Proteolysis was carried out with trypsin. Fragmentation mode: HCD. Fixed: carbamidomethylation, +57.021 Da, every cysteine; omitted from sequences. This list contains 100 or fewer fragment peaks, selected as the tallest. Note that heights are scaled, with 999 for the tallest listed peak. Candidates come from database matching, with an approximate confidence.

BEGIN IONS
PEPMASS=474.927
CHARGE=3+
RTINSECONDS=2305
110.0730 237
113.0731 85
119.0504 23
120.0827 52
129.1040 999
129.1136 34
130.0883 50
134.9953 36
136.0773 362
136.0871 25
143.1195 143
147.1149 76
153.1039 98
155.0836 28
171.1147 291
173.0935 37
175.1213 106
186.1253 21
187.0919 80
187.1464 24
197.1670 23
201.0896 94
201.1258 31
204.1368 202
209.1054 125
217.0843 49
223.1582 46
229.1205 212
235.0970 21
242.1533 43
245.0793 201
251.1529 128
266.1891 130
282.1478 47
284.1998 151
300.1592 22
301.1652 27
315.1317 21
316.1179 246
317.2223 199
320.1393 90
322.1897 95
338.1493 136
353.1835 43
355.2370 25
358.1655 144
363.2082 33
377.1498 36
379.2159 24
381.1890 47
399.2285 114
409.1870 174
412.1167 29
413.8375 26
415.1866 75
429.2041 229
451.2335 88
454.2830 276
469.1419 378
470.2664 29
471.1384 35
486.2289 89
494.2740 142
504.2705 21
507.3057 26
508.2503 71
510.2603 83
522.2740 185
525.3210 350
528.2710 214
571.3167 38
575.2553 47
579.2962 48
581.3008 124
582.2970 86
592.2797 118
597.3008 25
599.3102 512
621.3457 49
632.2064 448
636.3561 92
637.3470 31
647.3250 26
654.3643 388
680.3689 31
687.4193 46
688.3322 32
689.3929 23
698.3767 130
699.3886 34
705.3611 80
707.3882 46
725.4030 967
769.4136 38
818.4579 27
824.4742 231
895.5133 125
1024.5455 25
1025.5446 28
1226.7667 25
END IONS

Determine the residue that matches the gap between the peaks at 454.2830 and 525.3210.
Gap of 71.0380 observed, consistent with residue mass 71.0371 for alanine (A).

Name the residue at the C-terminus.
Lysine [K].

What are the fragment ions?
ion	m/z
y1 +K	147.1149
y2 +G	204.1368
y3 +L	317.2223
y4 +H	454.2830
y5 +A	525.3210
y6 +E	654.3643
y7 +A	725.4030
y7++	363.2082
y8 +V	824.4742
y9 +A	895.5133
y10 +E	1024.5455
b1 +(ac)-K	171.1147
b2 +L	284.1998
b3 +D	399.2285
b4 +E	528.2710
b5 +A	599.3102
b5++	300.1592
b6 +V	698.3767
b7 +A	769.4136
y1-H2O	129.1040
y1-NH3	130.0883
y2-H2O	186.1253
y6-H2O	636.3561
y7-H2O	707.3882
y10-NH3++	504.2705
b2-H2O	266.1891
b4-H2O	510.2603
b5-H2O	581.3008
b6-H2O	680.3689
a1	143.1195
a5	571.3167
internal EA-CO	173.0935
internal EA	201.0896
internal LD-CO	201.1258
internal AH	209.1054
internal DE-CO	217.0843
internal HL-CO	223.1582
internal LD	229.1205
internal AVA	242.1533
internal DE	245.0793
internal HL	251.1529
internal DEA	316.1179
internal EAH-H2O	320.1393
internal AHL	322.1897
internal EAH	338.1493
internal LDE	358.1655
internal AHLG	379.2159
internal AEAH	409.1870
internal DEAV	415.1866
internal LDEA	429.2041
internal EAHL	451.2335
immonium H	110.0730
y10 iso1	1025.5446

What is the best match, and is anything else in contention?
(ac)-KLDEAVAEAHLGK
ID confidence: 99%
Other contenders: none in contention

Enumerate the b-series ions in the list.
b1, b2, b3, b4, b5, b6 and b7.

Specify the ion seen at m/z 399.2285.
The peak at m/z 399.2285 comes from b3, that is, the first 3 residues (KLD), charge 1+.

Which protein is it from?
Adenosylhomocysteinase (AHCY, P23526), residues 389 to 401.

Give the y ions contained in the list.
y1, y2, y3, y4, y5, y6, y7, y8, y9 and y10.